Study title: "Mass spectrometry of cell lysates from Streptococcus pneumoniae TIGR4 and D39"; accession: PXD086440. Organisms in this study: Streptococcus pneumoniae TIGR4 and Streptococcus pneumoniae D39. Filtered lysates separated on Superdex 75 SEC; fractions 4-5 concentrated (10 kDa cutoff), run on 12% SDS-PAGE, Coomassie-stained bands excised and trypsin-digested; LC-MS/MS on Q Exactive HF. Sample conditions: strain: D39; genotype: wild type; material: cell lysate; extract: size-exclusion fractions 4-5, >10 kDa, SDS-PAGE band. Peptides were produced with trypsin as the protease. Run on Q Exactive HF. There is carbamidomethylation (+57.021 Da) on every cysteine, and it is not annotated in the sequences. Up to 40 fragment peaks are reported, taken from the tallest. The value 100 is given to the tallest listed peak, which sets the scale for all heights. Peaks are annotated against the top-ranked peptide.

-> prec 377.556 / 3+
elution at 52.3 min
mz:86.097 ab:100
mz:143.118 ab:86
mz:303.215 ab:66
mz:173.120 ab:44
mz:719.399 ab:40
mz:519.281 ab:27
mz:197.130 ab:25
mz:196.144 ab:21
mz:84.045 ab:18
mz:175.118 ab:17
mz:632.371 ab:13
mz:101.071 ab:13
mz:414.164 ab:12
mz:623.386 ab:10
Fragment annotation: 84.045 = Imm-Q-NH3, 86.097 = Imm-L/I, 101.071 = Imm-Q, 143.118 = a2+, 175.118 = y1+, 303.215 = y2+, 519.281 = y4+, 632.371 = y5+, 719.399 = y6+
Peptide candidates:
1) GLQISITDKR, near certain, 99%
Modified residues: none
Formula: C48H87N15O16
Protein match: DNA gyrase subunit B (gyrB, P0A4L9)
Residues: 207-216
Protein's organism: Streptococcus pneumoniae
Measured neutral mass: 1129.646 Da